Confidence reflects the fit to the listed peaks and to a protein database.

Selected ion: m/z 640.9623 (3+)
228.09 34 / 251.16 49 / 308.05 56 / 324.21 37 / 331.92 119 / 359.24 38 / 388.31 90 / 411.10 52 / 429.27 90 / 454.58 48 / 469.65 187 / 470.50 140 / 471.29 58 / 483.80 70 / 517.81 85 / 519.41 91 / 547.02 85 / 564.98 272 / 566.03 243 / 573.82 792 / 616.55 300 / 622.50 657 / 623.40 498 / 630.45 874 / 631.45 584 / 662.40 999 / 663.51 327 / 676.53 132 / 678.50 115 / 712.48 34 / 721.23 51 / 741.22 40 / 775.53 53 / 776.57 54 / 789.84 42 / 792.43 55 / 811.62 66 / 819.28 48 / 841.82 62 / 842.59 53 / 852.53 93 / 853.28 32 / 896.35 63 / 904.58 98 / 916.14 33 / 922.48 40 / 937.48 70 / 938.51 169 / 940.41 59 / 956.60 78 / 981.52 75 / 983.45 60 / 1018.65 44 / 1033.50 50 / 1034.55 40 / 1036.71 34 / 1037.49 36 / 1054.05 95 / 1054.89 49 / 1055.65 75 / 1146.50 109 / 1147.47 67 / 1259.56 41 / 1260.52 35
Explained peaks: y5+ 662.40 | y5++ 331.92 | y6+ 775.53 | y6++ 388.31 | b3+ 308.05 | b9+ 1033.50 | b10+ 1146.50 | b10++ 573.82 | b11+ 1259.56 | b11++ 630.45 | b14++ 792.43 | b10-H2O++ 564.98 | y5+ 13C 663.51 | b9+ 13C 1034.55 | b10+ 13C 1147.47 | b11+ 13C 1260.52
Match: SGM[+31.9898]SHEEDQLIPNLYR
Confidence: 80%
Observed mass: 1919.865 Da

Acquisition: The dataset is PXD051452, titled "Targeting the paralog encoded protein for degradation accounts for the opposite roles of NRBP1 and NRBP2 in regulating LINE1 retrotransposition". Species: Homo sapiens. CHAPS lysis, anti-NRBP1/2 or IgG immunoprecipitation on Protein G Dynabeads, 4–12% Bis-Tris gel, in-gel trypsin digestion; nanoLC C18 on LTQ Orbitrap XL (TOP5) or Orbitrap Elite (TOP25), data-dependent acquisition. The sample: strain: MCF-7; material: cells; extract: immunoprecipitate, in-gel trypsin digest. The sample was digested using trypsin. Fragments were measured at unit resolution, so match them within 0.5 m/z.